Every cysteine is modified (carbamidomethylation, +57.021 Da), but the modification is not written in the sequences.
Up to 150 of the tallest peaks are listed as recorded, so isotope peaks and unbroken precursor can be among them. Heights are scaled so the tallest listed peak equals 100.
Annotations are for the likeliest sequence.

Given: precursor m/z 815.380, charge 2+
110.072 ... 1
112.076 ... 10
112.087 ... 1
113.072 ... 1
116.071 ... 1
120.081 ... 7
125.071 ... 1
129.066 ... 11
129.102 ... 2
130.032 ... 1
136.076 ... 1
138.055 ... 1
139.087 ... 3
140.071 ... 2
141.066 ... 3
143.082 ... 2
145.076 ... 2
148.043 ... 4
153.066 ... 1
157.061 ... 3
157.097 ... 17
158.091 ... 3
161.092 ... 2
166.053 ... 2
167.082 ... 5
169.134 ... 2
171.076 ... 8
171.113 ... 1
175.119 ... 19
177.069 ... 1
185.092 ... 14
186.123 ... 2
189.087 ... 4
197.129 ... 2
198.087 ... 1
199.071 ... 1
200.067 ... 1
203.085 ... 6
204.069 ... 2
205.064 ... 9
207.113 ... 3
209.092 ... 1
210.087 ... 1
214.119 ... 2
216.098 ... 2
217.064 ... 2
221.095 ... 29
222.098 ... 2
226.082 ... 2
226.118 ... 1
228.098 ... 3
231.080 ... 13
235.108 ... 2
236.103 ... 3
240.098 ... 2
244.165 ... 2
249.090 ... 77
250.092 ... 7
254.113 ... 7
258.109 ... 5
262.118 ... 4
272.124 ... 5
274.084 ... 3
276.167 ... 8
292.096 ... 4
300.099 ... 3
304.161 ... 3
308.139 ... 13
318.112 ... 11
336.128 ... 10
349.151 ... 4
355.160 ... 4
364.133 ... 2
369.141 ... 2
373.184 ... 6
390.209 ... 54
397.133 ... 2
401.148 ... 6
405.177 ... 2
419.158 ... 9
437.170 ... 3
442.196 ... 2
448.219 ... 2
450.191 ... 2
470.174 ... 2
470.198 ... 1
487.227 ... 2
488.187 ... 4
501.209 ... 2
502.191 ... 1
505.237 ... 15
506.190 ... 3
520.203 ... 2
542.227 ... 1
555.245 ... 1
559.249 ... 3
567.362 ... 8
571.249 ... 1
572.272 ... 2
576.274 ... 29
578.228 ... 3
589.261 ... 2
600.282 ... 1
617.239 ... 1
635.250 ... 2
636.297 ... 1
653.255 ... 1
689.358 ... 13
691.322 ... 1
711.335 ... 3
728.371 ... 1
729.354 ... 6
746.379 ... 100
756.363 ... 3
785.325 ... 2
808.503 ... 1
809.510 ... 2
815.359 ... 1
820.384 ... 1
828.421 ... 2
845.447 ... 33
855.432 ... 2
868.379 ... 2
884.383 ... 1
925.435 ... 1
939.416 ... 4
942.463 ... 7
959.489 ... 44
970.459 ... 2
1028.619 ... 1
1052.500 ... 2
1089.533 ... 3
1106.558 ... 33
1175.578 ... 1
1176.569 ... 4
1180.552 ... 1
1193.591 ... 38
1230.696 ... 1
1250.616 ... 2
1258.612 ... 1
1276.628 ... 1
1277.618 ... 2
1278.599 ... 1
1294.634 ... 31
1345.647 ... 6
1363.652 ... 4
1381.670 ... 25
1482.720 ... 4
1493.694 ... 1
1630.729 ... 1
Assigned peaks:
imm. R-NH3	112.09
imm. F	120.08
internal VG-CO	129.10
internal VG	157.10
y_1-NH3+	158.09
internal TS-CO	161.09
internal TS-H2O	171.08
internal GL	171.11
y_1+	175.12
b_2-CH4SO+	185.09
internal NV-CO	186.12
internal TS	189.09
internal NT-H2O	198.09
internal SF-CO	207.11
internal NV	214.12
internal NT	216.10
a_2+	221.10
a_2+ iso1	222.10
b_2-H2O+	231.08
internal SF	235.11
b_2+	249.09
b_2+ iso1	250.09
internal FN	262.12
b_3-CH4SO+	272.12
y_2+	276.17
b_3-H2O+	318.11
internal SFN	349.15
y_3-NH3+	373.18
y_3+	390.21
b_4-H2O+	419.16
b_4+	437.17
internal SFNV	448.22
y_4-H2O+	487.23
y_4+	505.24
b_5-H2O+	506.19
y_5-NH3+	559.25
y_5+	576.27
b_6-H2O+	653.26
y_6+	689.36
y_7-H2O+	728.37
y_7-NH3+	729.35
y_7+	746.38
b_8-CH4SO+	820.38
y_8-NH3+	828.42
y_8+	845.45
b_8+	884.38
y_9-NH3+	942.46
y_9+	959.49
y_10-NH3+	1089.53
y_10+	1106.56
y_11-H2O+	1175.58
y_11-NH3+	1176.57
y_11+	1193.59
y_12-H2O+	1276.63
y_12-NH3+	1277.62
y_12+	1294.63
y_13-H2O+	1363.65
y_13+	1381.67
y_14+	1482.72
Leading candidate: M(ox)TSTSFNVGLADNTR
Match confidence: 99%
Mods: oxidation on M1
Explained intensity: 75%
Backbone bonds with an ion: 14 of 14

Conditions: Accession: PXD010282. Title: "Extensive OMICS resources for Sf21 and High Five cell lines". The study's record names Spodoptera frugiperda and Trichoplusia ni. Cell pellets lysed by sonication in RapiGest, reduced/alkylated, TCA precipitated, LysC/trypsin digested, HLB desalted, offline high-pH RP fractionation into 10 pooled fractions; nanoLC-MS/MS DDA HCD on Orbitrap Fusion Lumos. Sample conditions: strain: Sf21; material: cells; extract: tryptic peptides, high pH reversed-phase prefractionated; method: MaxQuant Andromeda peak list, HCD FTMS. The sample was digested using trypsin. Multiply charged fragments may be listed at their singly charged m/z, since the data were charge-deconvoluted.